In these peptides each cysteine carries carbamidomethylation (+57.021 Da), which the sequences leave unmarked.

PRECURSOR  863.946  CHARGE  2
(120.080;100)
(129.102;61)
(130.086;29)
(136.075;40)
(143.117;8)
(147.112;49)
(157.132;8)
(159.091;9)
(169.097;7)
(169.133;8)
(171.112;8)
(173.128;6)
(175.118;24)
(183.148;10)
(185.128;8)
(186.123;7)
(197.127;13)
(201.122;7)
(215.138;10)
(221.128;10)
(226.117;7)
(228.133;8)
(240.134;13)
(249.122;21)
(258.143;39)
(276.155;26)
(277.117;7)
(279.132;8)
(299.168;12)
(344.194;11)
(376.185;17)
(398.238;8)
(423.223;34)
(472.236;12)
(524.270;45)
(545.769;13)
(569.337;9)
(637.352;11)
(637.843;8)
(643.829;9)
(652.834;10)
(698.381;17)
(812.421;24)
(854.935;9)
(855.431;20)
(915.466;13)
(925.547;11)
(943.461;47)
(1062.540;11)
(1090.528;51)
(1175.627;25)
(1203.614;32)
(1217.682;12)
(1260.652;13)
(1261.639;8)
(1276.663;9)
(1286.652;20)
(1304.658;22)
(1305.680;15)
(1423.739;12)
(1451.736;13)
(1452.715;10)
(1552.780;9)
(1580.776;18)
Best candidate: RGELLENMFITFEK [very strong]
Molecular formula: C78H123N19O23S; Monoisotopic mass: 1725.8760 Da; Intensity explained: 74%; Cleavages seen: 9 of 13; Residues the ladder does not order: R1-L5
Explained peaks: y1 = 147.112 | y2 = 276.155 | y3 = 423.223 | y4 = 524.270 | y5 = 637.352 | y7 = 915.466 | b5 = 569.337 | b6 = 698.381 | b7 = 812.421 | b8 = 943.461 | b8 2+ = 472.236 | b9 = 1090.528 | b9 2+ = 545.769 | b10 = 1203.614 | b11 = 1304.658 | b11 2+ = 652.834 | b12 = 1451.736 | b13 = 1580.776 | y1-H2O = 129.102 | y1-NH3 = 130.086 | y2-H2O = 258.143 | y13-H2O = 1552.780 | b11-H2O = 1286.652 | b11-H2O 2+ = 643.829 | a9 = 1062.540 | a10 = 1175.627 | a11 = 1276.663 | a12 = 1423.739 | precursor-H2O 2+ = 854.935 | precursor-NH3 2+ = 855.431 | internal IT-H2O = 197.127 | internal IT = 215.138 | internal TF-CO = 221.128 | internal TF = 249.122 | internal FE = 277.117 | F immonium = 120.080

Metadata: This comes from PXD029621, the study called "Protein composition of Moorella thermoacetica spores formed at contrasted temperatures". Organism of origin: Moorella thermoacetica ATCC 39073. Experimental condition: strain: ATCC 39073; material: spores; treatment: sporulation at 55 °C; medium: meat liver agar; extract: total spore protein extract. The protein sample was treated with trypsin for digestion. The mass spectrometer used was Exactive Plus, with HCD as the fragmentation method.